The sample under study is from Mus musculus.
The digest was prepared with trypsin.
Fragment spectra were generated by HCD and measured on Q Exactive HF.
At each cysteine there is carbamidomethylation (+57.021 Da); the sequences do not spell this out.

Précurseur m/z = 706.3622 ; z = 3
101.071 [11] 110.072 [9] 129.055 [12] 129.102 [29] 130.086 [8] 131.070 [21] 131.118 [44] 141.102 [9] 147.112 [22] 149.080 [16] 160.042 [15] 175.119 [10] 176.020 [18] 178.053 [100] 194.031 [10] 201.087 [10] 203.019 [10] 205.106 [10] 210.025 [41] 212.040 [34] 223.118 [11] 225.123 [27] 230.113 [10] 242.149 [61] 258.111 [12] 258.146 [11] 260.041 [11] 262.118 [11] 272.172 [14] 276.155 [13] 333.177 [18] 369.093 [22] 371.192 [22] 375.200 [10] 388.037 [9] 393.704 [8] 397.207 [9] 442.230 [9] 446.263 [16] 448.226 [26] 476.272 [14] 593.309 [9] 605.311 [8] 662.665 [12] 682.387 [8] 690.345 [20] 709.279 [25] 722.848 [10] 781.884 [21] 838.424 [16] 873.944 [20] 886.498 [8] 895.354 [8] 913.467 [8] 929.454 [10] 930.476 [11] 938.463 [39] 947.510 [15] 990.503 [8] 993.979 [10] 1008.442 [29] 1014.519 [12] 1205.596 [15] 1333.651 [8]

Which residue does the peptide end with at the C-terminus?
Lysine, symbol K.

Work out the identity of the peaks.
{"147.11": "y1+", "276.16": "y2+", "476.27": "y4+", "605.31": "y5+", "990.50": "y8+", "1205.60": "y10+", "1333.65": "y11+", "781.88": "y13++", "838.42": "y14++", "873.94": "y15++", "938.46": "y16++", "242.15": "b2+", "371.19": "b3+", "442.23": "b4+", "129.10": "y1-H2O+", "130.09": "y1-NH3+", "258.15": "y2-H2O+", "722.85": "y12-NH3++", "929.45": "y16-H2O++", "993.98": "y17-NH3++", "225.12": "b2-NH3+", "101.07": "immonium Q"}

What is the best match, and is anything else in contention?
{"IQEALTQQSQEQKESLEK": "almost certain, 99%"}

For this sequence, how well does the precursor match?
Compared with the calculated m/z (706.3622), the error amounts to 0.0 ppm.

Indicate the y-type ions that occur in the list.
y1, y2, y4, y5, y8, y10, y11, y13, y14, y15 and y16.

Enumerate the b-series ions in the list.
b2, b3 and b4.

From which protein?
Coiled-coil domain-containing protein 91 (Ccdc91, Q9D8L5), residues 274 to 291.